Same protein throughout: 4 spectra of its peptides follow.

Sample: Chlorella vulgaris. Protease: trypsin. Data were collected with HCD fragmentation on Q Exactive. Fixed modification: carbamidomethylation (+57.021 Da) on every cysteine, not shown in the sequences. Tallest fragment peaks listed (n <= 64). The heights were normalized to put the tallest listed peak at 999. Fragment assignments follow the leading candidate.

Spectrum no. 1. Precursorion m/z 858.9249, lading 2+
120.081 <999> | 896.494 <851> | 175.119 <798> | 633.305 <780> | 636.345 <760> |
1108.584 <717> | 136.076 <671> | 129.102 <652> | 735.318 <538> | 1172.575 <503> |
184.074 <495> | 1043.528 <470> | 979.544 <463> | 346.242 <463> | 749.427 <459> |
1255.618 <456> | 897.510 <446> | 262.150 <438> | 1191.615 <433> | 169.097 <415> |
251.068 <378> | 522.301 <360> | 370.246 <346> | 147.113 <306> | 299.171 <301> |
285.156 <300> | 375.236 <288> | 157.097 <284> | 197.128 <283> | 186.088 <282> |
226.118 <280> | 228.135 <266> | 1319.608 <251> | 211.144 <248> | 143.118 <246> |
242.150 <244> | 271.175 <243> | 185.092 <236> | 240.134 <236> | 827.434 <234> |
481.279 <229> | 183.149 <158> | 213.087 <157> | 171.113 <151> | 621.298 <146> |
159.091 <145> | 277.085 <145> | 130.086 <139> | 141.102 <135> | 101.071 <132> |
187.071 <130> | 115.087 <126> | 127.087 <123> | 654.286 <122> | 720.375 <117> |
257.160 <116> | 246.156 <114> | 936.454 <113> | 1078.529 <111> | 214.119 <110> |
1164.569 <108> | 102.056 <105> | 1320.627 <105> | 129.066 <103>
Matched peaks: 175.119 = y1 +R, 262.150 = y2 +S, 375.236 = y3 +L, 522.301 = y4 +F, 636.345 = y5 +N, 749.427 = y6 +L, 896.494 = y7 +F, 1043.528 = y8 +M(ox), 1172.575 = y9 +E, 1319.608 = y10 +M(ox), 157.097 = b2 +VG, 228.135 = b3 +A, 285.156 = b4 +G, 1255.618 = y10-CH4SO, 481.279 = b6-CH4SO, 129.102 = a2, 257.160 = a4, 186.088 = internal GAG, 242.150 = internal AGL, 299.171 = internal GAGL, 102.056 = imm(E), 120.081 = imm(F)
Candidates, best first:
1) VGAGLM(ox)EM(ox)FLNFLSR | confident

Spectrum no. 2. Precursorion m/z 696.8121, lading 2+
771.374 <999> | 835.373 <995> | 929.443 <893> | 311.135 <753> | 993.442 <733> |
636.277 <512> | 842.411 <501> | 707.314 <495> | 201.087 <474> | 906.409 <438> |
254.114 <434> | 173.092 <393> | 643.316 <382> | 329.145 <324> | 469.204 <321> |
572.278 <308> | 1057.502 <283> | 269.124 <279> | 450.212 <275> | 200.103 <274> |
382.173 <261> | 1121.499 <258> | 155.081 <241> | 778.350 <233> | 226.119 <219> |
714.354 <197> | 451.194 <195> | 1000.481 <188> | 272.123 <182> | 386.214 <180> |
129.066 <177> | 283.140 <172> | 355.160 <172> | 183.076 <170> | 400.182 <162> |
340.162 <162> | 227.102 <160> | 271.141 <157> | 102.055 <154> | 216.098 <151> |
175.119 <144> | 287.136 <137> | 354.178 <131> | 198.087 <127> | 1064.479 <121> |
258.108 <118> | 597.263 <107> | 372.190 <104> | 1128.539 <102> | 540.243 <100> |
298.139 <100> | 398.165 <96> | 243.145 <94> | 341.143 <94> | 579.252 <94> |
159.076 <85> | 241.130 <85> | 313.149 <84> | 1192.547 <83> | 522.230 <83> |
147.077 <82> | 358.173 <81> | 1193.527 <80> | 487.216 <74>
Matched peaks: 175.119 = y1 +R, 450.212 = y4 +GAM(ox), 579.252 = y5 +E, 636.277 = y6 +G, 707.314 = y7 +A, 778.350 = y8 +A, 835.373 = y9 +G, 906.409 = y10 +A, 993.442 = y11 +S, 1064.479 = y12 +A, 1121.499 = y13 +G, 1192.547 = y14 +A, 201.087 = b2 +EA, 272.123 = b3 +A, 329.145 = b4 +G, 400.182 = b5 +A, 487.216 = b6 +S, 386.214 = y4-CH4SO, 572.278 = y6-CH4SO, 643.316 = y7-CH4SO, 714.354 = y8-CH4SO, 771.374 = y9-CH4SO, 842.411 = y10-CH4SO, 929.443 = y11-CH4SO, 1000.481 = y12-CH4SO, 1057.502 = y13-CH4SO, 1128.539 = y14-CH4SO, 183.076 = b2-H2O, 254.114 = b3-H2O, 311.135 = b4-H2O, 382.173 = b5-H2O, 469.204 = b6-H2O, 540.243 = b7-H2O, 597.263 = b8-H2O, 102.055 = a1, 173.092 = a2, 372.190 = a5, 129.066 = internal AG, 159.076 = internal AS, 198.087 = internal GAS-H2O, 200.103 = internal AAG, 216.098 = internal GAS, 258.108 = internal AGE, 271.141 = internal AAGA, 287.136 = internal AGAS
Candidates, best first:
1) EAAGASAGAAGEGAM(ox)R | confident

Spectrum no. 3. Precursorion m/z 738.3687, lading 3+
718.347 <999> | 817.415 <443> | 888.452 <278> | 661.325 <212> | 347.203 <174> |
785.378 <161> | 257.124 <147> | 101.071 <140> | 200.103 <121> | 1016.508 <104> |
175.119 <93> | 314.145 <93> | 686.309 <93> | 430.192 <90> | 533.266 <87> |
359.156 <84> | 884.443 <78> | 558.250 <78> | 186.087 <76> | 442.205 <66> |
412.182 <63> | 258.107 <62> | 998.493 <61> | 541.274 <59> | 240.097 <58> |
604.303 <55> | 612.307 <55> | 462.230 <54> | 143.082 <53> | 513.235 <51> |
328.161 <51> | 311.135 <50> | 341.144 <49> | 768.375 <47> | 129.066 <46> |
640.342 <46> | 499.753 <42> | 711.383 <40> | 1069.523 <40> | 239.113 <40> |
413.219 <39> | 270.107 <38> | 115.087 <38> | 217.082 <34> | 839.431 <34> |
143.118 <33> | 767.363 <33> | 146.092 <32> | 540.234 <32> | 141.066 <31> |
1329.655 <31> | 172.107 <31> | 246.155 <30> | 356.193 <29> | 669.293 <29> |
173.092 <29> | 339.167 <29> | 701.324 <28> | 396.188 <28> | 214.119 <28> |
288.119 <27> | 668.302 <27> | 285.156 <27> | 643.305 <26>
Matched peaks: 175.119 = y1 +R, 246.155 = y2 +A, 347.203 = y3 +T, 462.230 = y4 +D, 533.266 = y5 +A, 604.303 = y6 +A, 661.325 = y7 +G, 718.347 = y8 +G, 817.415 = y9 +V, 888.452 = y10 +A, 1016.508 = y11 +Q, 1329.655 = y15, 143.082 = b2 +AA, 258.107 = b3 +D, 359.156 = b4 +T, 430.192 = b5 +A, 558.250 = b6 +Q, 686.309 = b7 +Q, 785.378 = b8 +V, 884.443 = b9 +V, 998.493 = b11 +GG, 1069.523 = b12 +A, 701.324 = y8-NH3, 499.753 = y11-H2O++, 240.097 = b3-H2O, 341.144 = b4-H2O, 412.182 = b5-H2O, 668.302 = b7-H2O, 767.363 = b8-H2O, 115.087 = a2, 129.066 = internal GA, 172.107 = internal AQ-CO, 173.092 = internal TA, 186.087 = internal GGA, 200.103 = internal AQ, 214.119 = internal VGG, 217.082 = internal DT, 257.124 = internal QQ, 270.107 = internal ADT-H2O, 285.156 = internal VGGA, 288.119 = internal ADT, 314.145 = internal GGAQ, 328.161 = internal AQQ, 356.193 = internal QQV, 101.071 = imm(Q)
Candidates, best first:
1) AADTAQQVVGGAQQAVGGAADTAR | confident

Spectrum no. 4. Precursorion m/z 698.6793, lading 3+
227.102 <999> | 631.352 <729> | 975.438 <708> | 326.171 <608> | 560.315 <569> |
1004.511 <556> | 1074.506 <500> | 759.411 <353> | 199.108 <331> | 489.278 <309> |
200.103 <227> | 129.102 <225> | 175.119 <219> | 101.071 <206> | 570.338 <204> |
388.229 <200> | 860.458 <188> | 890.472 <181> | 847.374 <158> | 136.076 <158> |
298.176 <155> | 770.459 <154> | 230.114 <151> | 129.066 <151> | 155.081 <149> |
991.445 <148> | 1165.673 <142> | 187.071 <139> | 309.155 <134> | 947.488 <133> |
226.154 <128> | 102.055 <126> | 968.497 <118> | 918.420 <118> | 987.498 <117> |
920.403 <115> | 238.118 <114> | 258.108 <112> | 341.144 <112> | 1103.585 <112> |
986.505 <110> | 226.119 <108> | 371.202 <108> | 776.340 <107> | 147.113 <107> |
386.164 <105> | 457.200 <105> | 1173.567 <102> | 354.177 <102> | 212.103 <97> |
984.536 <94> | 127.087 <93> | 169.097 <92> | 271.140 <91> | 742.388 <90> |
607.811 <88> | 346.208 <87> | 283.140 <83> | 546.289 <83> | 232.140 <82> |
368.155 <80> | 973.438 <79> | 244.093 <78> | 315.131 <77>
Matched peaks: 175.119 = y1 +R, 388.229 = y4 +GGV, 489.278 = y5 +T, 560.315 = y6 +A, 631.352 = y7 +A, 759.411 = y8 +Q, 860.458 = y9 +T, 947.488 = y10 +S, 1004.511 = y11 +G, 1103.585 = y12 +V, 129.066 = b2 +AG, 258.108 = b3 +E, 315.131 = b4 +G, 386.164 = b5 +A, 457.200 = b6 +A, 920.403 = b11, 991.445 = b12 +A, 371.202 = y4-NH3, 742.388 = y8-NH3, 986.505 = y11-H2O, 368.155 = b5-H2O, 973.438 = b12-H2O, 101.071 = a2, 230.114 = a3, 187.071 = internal GE, 200.103 = internal QA, 244.093 = internal GEG, 271.140 = internal QAA, 102.055 = imm(E), 136.076 = imm(Y)
Candidates, best first:
1) AGEGAAYTAGAAVGSTQAATGGVR | confident

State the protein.
Uncharacterized protein (D9Q98_008985, A0A9D4TGZ0).

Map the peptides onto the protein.
EAAGASAGAAGEGAMR (92-107), AGEGAAYTAGAAVGSTQAATGGVR (108-131), VGAGLMEMFLNFLSR (297-311), AADTAQQVVGGAQQAVGGAADTAR (452-475).

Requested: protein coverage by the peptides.
They cover 9% of the protein, 79 of its 864 residues.